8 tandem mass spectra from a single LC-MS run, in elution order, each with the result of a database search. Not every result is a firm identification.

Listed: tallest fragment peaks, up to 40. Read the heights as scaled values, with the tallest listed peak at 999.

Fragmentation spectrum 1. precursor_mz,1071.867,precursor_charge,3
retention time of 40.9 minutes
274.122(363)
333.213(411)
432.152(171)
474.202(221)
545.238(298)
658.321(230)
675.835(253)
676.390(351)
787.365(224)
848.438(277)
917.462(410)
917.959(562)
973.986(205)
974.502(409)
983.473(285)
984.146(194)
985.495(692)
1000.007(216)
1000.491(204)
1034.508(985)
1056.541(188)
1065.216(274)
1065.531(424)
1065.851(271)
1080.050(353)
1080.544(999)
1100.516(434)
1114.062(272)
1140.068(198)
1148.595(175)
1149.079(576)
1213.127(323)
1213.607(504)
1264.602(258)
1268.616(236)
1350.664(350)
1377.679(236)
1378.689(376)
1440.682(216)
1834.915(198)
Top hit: LC[+57.0215]EAALEKHPDIPIC[+57.0215]IHLDHGDTLESVK via the M+3 peak - 99%
Matched intensity: 68%
Cleavages seen: 15 of 27
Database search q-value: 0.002
Neutral mass: 3212.579 Da (M+3 peak)
Order taken from the database: L1-C2, E3-A4, K8-H9, P10-D11, P13-I16, G21-D22, T23-E25, S26-K28
Matched peaks:
274.122(363) = b2
333.213(411) = y3
432.152(171) = internal C[+57.0215]EAA
474.202(221) = b4
545.238(298) = b5
658.321(230) = b6
675.835(253) = y12^2+
676.390(351) = y6
787.365(224) = b7
848.438(277) = y8
917.462(410) = y16^2+
917.959(562) = y16^2+ M+1
973.986(205) = ?
974.502(409) = ?
983.473(285) = ?
984.146(194) = ?
985.495(692) = y9
1000.007(216) = ?
1000.491(204) = ?
1034.508(985) = b9-18
1056.541(188) = ?
1065.216(274) = ?
1065.531(424) = ?
1065.851(271) = ?
1080.050(353) = y19^2+
1080.544(999) = y19^2+ M+1
1100.516(434) = y10
1114.062(272) = ?
1140.068(198) = y20-17^2+
1148.595(175) = ?
1149.079(576) = ?
1213.127(323) = ?
1213.607(504) = y11
1264.602(258) = b11
1268.616(236) = y22-17^2+
1350.664(350) = y12
1377.679(236) = b12
1378.689(376) = b12 M+1
1440.682(216) = ?
1834.915(198) = ?

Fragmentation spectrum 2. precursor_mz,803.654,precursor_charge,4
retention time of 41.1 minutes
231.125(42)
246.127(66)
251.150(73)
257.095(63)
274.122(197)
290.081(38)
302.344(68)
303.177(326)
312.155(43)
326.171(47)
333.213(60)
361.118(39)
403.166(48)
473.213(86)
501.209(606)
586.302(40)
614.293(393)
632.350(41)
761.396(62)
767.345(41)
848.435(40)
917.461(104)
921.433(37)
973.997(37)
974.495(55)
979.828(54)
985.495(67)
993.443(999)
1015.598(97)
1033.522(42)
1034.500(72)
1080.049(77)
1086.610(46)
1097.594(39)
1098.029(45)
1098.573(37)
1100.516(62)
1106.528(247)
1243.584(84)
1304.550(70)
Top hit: LC[+57.0215]EAALEKHPDIPIC[+57.0215]IHLDHGDTLESVK via the M+1 peak - 90%
Matched intensity: 20%
Cleavages seen: 9 of 27
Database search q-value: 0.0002
Neutral mass: 3210.587 Da (M+1 peak)
Order taken from the database: L1-C2, A4-H9, P10-D11, P13-L18, G21-E25, S26-K28
Matched peaks:
231.125(42) = ?
246.127(66) = a2
251.150(73) = ?
257.095(63) = ?
274.122(197) = b2
290.081(38) = ?
302.344(68) = ?
303.177(326) = ?
312.155(43) = ?
326.171(47) = ?
333.213(60) = y3
361.118(39) = ?
403.166(48) = b3
473.213(86) = ?
501.209(606) = ?
586.302(40) = ?
614.293(393) = ?
632.350(41) = ?
761.396(62) = ?
767.345(41) = ?
848.435(40) = y8
917.461(104) = y16^2+
921.433(37) = ?
973.997(37) = y17^2+
974.495(55) = y17^2+ M+1
979.828(54) = y26^3+
985.495(67) = y9
993.443(999) = ?
1015.598(97) = ?
1033.522(42) = ?
1034.500(72) = b9-18
1080.049(77) = y19^2+
1086.610(46) = ?
1097.594(39) = ?
1098.029(45) = ?
1098.573(37) = ?
1100.516(62) = y10
1106.528(247) = ?
1243.584(84) = ?
1304.550(70) = ?

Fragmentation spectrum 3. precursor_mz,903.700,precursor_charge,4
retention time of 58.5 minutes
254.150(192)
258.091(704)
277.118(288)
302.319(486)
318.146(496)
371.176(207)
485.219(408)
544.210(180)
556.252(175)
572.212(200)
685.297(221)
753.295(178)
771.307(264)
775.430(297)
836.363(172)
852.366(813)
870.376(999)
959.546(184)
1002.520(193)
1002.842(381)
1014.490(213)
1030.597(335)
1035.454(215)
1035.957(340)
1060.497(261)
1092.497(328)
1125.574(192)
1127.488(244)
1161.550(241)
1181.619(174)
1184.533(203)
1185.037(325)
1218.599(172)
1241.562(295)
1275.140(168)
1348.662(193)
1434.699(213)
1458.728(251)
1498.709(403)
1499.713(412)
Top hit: M[+15.9949]AVQDFFFQPHYNNPWNTLNVAAISAINKKD via the M+2 peak - 55%; or another sequence or form - 45%
Neutral mass: 3610.771 Da (M+2 peak)
Matched peaks:
254.150(192) = b3-64
258.091(704) = ?
277.118(288) = ?
302.319(486) = ?
318.146(496) = b3
371.176(207) = ?
485.219(408) = ?
544.210(180) = b5-17
556.252(175) = ?
572.212(200) = ?
685.297(221) = ?
753.295(178) = ?
771.307(264) = ?
775.430(297) = y7
836.363(172) = ?
852.366(813) = ?
870.376(999) = ?
959.546(184) = y9
1002.520(193) = ?
1002.842(381) = ?
1014.490(213) = ?
1030.597(335) = ?
1035.454(215) = ?
1035.957(340) = ?
1060.497(261) = ?
1092.497(328) = ?
1125.574(192) = ?
1127.488(244) = b18^2+
1161.550(241) = ?
1181.619(174) = ?
1184.533(203) = ?
1185.037(325) = ?
1218.599(172) = ?
1241.562(295) = ?
1275.140(168) = ?
1348.662(193) = ?
1434.699(213) = ?
1458.728(251) = ?
1498.709(403) = ?
1499.713(412) = ?

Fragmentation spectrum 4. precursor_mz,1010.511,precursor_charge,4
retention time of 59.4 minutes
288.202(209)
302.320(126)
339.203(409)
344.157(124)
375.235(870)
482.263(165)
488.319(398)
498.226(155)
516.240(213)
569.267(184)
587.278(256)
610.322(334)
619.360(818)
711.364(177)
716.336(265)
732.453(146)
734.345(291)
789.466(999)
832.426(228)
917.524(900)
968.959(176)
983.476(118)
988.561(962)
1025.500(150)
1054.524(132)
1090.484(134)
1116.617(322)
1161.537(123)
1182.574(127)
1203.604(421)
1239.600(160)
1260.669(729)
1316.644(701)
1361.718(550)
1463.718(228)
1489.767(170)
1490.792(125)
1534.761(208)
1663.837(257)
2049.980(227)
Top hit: AATSGQAFPQC[+57.0215]VFSHYALIPSSP[+15.9949]LQTGSQAQGIMLSIR via the M+3 peak - 45%; or AATSGQAFPQC[+57.0215]VFSHYALIP[+15.9949]SSPLQTGSQAQGIMLSIR via the M+3 peak - 45%; or another sequence or form - 10%
Neutral mass: 4038.015 Da (M+3 peak)
Matched peaks for the leading candidate:
288.202(209) = y2
302.320(126) = ?
339.203(409) = ?
344.157(124) = internal SGQA
375.235(870) = y3
482.263(165) = ?
488.319(398) = y4
498.226(155) = b6-18
516.240(213) = b6
569.267(184) = b7-18
587.278(256) = b7
610.322(334) = ?
619.360(818) = y5
711.364(177) = ?
716.336(265) = b8-18
732.453(146) = ?
734.345(291) = b8
789.466(999) = y7
832.426(228) = ?
917.524(900) = y8
968.959(176) = b18^2+
983.476(118) = ?
988.561(962) = y9
1025.500(150) = b19^2+
1054.524(132) = ?
1090.484(134) = ?
1116.617(322) = y10
1161.537(123) = ?
1182.574(127) = ?
1203.604(421) = ?
1239.600(160) = ?
1260.669(729) = y12
1316.644(701) = ?
1361.718(550) = y13
1463.718(228) = ?
1489.767(170) = y14
1490.792(125) = ?
1534.761(208) = ?
1663.837(257) = ?
2049.980(227) = b19

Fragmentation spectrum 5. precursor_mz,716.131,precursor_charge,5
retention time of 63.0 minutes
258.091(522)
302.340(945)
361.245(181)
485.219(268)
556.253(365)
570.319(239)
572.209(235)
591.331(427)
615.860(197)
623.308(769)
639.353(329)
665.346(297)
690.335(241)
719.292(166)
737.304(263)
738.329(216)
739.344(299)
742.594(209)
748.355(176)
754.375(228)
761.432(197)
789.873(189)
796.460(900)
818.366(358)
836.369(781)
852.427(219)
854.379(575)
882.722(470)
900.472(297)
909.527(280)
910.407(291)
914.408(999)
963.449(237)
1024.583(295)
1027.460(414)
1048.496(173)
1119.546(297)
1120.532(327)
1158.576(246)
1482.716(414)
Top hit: EMAQHASVPC[+57.0215]INALDDFGHPLQMVC[+57.0215]DFMTIK via the M+1 peak - 55%; or another sequence or form - 45%
Neutral mass: 3575.619 Da (M+1 peak)
Matched peaks:
258.091(522) = ?
302.340(945) = ?
361.245(181) = y3
485.219(268) = internal PC[+57.0215]IN
556.253(365) = internal PC[+57.0215]INA
570.319(239) = ?
572.209(235) = ?
591.331(427) = ?
615.860(197) = ?
623.308(769) = ?
639.353(329) = y5
665.346(297) = ?
690.335(241) = ?
719.292(166) = ?
737.304(263) = b7-18
738.329(216) = ?
739.344(299) = ?
742.594(209) = ?
748.355(176) = ?
754.375(228) = y6
761.432(197) = ?
789.873(189) = ?
796.460(900) = ?
818.366(358) = ?
836.369(781) = b8-18
852.427(219) = ?
854.379(575) = b8
882.722(470) = ?
900.472(297) = ?
909.527(280) = ?
910.407(291) = ?
914.408(999) = y7
963.449(237) = ?
1024.583(295) = ?
1027.460(414) = y17^2+
1048.496(173) = ?
1119.546(297) = ?
1120.532(327) = ?
1158.576(246) = ?
1482.716(414) = y12

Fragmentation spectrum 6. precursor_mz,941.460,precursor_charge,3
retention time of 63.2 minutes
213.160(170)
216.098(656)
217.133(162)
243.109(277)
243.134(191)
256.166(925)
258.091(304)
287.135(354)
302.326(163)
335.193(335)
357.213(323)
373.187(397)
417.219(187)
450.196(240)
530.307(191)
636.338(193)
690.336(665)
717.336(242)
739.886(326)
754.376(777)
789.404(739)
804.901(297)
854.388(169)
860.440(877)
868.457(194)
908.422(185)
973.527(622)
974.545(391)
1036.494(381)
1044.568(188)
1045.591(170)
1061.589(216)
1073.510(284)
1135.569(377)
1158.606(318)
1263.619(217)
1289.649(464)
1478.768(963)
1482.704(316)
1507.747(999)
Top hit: VLGGQMMSEASVNQVMNALAVC[+57.0215]IQNR via the M+2 peak - 85%; or another sequence or form - 15%
Matched intensity: 38%
Cleavages seen: 11 of 25
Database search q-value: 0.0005
Neutral mass: 2821.358 Da (M+2 peak)
Order taken from the database: V1-L2, G3-M7, S8-V15, Q24-R26
Matched peaks:
213.160(170) = b2
216.098(656) = ?
217.133(162) = ?
243.109(277) = internal GGQ
243.134(191) = ?
256.166(925) = internal ALA
258.091(304) = ?
287.135(354) = ?
302.326(163) = ?
335.193(335) = ?
357.213(323) = ?
373.187(397) = ?
417.219(187) = y3
450.196(240) = ?
530.307(191) = y4
636.338(193) = ?
690.336(665) = y5
717.336(242) = b7
739.886(326) = ?
754.376(777) = ?
789.404(739) = y6
804.901(297) = ?
854.388(169) = ?
860.440(877) = y7
868.457(194) = ?
908.422(185) = ?
973.527(622) = y8
974.545(391) = ?
1036.494(381) = ?
1044.568(188) = y9
1045.591(170) = ?
1061.589(216) = ?
1073.510(284) = ?
1135.569(377) = ?
1158.606(318) = y10
1263.619(217) = ?
1289.649(464) = y11
1478.768(963) = ?
1482.704(316) = ?
1507.747(999) = ?

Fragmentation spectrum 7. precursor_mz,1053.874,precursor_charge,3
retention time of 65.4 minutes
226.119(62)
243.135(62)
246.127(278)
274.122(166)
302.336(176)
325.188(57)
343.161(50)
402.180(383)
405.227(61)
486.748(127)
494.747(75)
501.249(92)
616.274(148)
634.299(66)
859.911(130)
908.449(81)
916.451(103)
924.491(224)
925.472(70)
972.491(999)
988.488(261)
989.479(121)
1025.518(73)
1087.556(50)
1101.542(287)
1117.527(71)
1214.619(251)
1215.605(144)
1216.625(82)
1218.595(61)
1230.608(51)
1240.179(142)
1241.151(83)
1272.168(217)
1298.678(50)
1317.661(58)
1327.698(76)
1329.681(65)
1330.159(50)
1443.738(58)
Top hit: C[+57.0215]LQVDPM[+15.9949]YRPSILELLLEPQINDVMR via the M+1 peak - 90%
Matched intensity: 64%
Cleavages seen: 11 of 25
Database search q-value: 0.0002
Neutral mass: 3158.600 Da (M+1 peak)
Order taken from the database: C1-L2, P6-E14, P19-I21, N22-D23, V24-R26
Matched peaks:
226.119(62) = internal PQ
243.135(62) = internal LE
246.127(278) = a2
274.122(166) = b2
302.336(176) = ?
325.188(57) = ?
343.161(50) = internal QVD
402.180(383) = b3
405.227(61) = y3
486.748(127) = y8^2+
494.747(75) = ?
501.249(92) = b4
616.274(148) = b5
634.299(66) = y5
859.911(130) = b14^2+
908.449(81) = ?
916.451(103) = b15^2+
924.491(224) = ?
925.472(70) = ?
972.491(999) = y8
988.488(261) = ?
989.479(121) = ?
1025.518(73) = ?
1087.556(50) = ?
1101.542(287) = y9
1117.527(71) = ?
1214.619(251) = y10
1215.605(144) = ?
1216.625(82) = ?
1218.595(61) = ?
1230.608(51) = ?
1240.179(142) = ?
1241.151(83) = ?
1272.168(217) = y21^2+
1298.678(50) = ?
1317.661(58) = ?
1327.698(76) = y11
1329.681(65) = y22^2+
1330.159(50) = ?
1443.738(58) = ?

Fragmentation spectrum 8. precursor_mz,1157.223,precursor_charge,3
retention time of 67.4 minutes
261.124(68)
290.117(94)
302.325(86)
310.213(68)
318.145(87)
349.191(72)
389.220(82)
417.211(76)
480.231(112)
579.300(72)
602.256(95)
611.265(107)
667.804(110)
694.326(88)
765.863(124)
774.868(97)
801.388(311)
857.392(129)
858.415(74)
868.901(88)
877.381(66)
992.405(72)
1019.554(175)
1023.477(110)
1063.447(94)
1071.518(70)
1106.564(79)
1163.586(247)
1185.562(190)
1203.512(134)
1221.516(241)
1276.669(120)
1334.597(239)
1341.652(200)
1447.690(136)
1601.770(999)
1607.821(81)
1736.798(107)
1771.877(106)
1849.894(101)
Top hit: LSHYFNDDASALLTM[+15.9949]GLPYGVNTLYDVMMAK via the M+3 peak - 99%
Matched intensity: 73%
Cleavages seen: 17 of 30
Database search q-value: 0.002
Neutral mass: 3468.647 Da (M+3 peak)
Order taken from the database: L1-D7, S10-A11, G16-L17, P18-Y19, G20-V21, T23-L24, M29-K31
Matched peaks:
261.124(68) = internal PY
290.117(94) = ?
302.325(86) = ?
310.213(68) = ?
318.145(87) = internal PYG
349.191(72) = y3
389.220(82) = ?
417.211(76) = internal PYGV
480.231(112) = y4
579.300(72) = y5
602.256(95) = b11-18^2+
611.265(107) = b11^2+
667.804(110) = b12^2+
694.326(88) = y6
765.863(124) = b14-18^2+
774.868(97) = b14^2+
801.388(311) = y14^2+
857.392(129) = y7
858.415(74) = ?
868.901(88) = ?
877.381(66) = b7
992.405(72) = b8
1019.554(175) = ?
1023.477(110) = ?
1063.447(94) = b9
1071.518(70) = y9
1106.564(79) = ?
1163.586(247) = ?
1185.562(190) = y10
1203.512(134) = b11-18
1221.516(241) = b11
1276.669(120) = ?
1334.597(239) = b12
1341.652(200) = y12
1447.690(136) = b13
1601.770(999) = y14
1607.821(81) = ?
1736.798(107) = ?
1771.877(106) = y16
1849.894(101) = ?

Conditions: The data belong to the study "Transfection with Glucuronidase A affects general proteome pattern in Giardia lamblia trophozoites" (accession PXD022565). Organism(s): Giardia duodenalis assemblage B. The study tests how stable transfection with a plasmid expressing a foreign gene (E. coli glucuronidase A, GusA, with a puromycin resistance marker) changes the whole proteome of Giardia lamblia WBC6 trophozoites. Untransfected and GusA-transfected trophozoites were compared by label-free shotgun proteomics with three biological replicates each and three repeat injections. Sample details: strain: WBC6; material: trophozoites; genotype: wild type (untransfected); medium: modified TYI-S-33. Proteolysis was carried out with trypsin. Instrument: Q Exactive HF, HCD.